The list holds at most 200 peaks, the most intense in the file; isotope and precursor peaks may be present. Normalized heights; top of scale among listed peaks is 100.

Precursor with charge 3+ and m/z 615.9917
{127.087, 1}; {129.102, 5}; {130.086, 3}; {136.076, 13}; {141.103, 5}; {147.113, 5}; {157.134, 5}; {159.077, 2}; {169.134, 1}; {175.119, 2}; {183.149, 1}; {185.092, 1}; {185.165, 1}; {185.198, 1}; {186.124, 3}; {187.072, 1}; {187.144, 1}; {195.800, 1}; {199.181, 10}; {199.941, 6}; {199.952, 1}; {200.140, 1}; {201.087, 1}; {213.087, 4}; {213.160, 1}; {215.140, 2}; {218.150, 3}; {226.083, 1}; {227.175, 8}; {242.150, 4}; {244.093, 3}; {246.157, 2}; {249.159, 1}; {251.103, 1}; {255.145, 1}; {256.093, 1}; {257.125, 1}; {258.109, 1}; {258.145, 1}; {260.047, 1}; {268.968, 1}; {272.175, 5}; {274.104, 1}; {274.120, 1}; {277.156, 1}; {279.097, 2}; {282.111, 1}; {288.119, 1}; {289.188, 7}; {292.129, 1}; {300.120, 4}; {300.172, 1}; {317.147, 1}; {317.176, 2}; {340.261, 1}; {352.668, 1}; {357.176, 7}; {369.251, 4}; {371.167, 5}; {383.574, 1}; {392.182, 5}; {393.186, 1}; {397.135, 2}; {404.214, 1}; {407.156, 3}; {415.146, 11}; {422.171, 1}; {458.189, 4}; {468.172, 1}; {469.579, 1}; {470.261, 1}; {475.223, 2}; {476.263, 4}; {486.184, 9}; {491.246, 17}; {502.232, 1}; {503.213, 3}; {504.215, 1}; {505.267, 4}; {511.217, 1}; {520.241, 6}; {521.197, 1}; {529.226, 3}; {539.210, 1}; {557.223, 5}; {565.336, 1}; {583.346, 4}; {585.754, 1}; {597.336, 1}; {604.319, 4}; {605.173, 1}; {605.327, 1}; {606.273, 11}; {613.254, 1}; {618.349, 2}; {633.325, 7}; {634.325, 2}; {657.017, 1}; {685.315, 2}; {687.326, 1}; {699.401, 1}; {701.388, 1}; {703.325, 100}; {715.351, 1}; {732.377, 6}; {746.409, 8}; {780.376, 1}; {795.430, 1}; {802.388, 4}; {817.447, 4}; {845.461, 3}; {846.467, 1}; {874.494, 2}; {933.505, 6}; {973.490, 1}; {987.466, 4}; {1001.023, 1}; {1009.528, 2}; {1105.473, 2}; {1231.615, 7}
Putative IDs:
- LIIQDYLANVPDSDAAK	secure, 99%
Modified residues: none | Formula: C82H132N20O28 | Monoisotopic mass: 1844.9520 Da | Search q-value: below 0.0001 | Neutral mass: 1844.953 Da
Peak assignments:
  147.113 y1+
  218.150 y2+
  289.188 y3+
  404.214 y4+
  491.246 y5+
  606.273 y6+
  703.325 y7+
  802.388 y8+
  987.466 y10+
  227.175 b2+
  340.261 b3+
  583.346 b5+
  746.409 b6+
  129.102 y1-H2O+
  130.086 y1-NH3+
  200.140 y2-H2O+
  685.315 y7-H2O+
  565.336 b5-H2O+
  199.181 a2+
  159.077 int(DA-CO)
  185.092 int(PD-CO)
  187.072 int(DA)
  213.087 int(PD)
  242.150 int(IQ)
  244.093 int(QD)
  249.159 int(YL-CO)
  251.103 int(DY-CO)
  256.093 int(SDA-H2O)
  258.109 int(DAA)
  274.104 int(SDA)
  277.156 int(YL)
  279.097 int(DY)
  282.111 int(PDS-H2O)
  300.120 int(PDS)
  357.176 int(IQD)
  392.182 int(DYL)
  407.156 int(QDY)
  415.146 int(PDSD)
  470.261 int(IIQD)
  486.184 int(PDSDA)
  520.241 int(IQDY)
  557.223 int(PDSDAA)
  136.076 immonium Y
  393.186 int(DYL) isotope

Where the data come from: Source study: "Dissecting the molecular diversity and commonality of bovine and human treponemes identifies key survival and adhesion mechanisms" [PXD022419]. Experimental condition: organism: Treponema phagedenis; material: cell pellet. The proteins underwent trypsin digestion. Analysis was carried out on Q Exactive.